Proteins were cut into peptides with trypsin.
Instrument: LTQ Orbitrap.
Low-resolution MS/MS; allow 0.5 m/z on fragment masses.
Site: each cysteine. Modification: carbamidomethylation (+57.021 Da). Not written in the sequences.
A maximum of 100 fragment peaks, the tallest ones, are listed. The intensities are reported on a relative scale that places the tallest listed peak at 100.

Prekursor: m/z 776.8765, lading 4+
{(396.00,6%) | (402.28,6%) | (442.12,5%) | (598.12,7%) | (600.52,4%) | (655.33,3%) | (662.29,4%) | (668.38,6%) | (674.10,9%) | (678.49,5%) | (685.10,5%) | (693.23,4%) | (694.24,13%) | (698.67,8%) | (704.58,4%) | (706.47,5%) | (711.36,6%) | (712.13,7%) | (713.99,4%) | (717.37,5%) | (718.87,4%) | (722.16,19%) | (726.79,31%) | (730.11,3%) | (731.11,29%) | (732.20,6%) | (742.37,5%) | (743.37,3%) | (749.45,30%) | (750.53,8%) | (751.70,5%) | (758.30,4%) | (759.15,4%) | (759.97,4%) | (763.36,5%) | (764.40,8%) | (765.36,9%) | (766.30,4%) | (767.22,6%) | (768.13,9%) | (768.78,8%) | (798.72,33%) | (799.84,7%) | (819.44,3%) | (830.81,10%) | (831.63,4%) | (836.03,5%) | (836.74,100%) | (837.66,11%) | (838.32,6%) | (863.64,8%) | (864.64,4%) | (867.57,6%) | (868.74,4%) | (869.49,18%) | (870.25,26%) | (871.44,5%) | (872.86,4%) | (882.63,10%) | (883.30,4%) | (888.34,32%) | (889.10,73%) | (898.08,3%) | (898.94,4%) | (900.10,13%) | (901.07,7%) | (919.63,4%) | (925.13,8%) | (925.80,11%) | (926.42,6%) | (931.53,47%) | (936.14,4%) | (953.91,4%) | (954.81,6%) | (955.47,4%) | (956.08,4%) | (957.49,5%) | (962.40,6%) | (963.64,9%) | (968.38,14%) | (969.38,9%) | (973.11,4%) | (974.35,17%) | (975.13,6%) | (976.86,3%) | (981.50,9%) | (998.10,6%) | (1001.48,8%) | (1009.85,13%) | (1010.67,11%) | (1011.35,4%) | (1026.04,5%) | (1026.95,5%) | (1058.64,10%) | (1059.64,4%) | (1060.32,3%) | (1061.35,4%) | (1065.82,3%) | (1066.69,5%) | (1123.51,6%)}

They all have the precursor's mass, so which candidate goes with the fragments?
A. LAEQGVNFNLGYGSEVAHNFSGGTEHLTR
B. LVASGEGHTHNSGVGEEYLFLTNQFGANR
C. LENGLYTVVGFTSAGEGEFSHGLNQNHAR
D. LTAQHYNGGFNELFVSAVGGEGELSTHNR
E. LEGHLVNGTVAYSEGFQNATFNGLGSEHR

A. b and y ion matches: 26 for A, 11 for B, 8 for C, 9 for D and 11 for E.

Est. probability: 0.99
Fragment annotation:
m/z 655.33: y5
m/z 749.45: y21+++
m/z 798.72: y22+++
m/z 836.74: y23+++
m/z 869.49: y24+++
m/z 870.25: y8
m/z 888.34: y25+++
m/z 900.10: y17++
m/z 931.53: y26+++
m/z 957.49: y9
m/z 974.35: y27+++
m/z 981.50: y18++
m/z 1009.85: y19++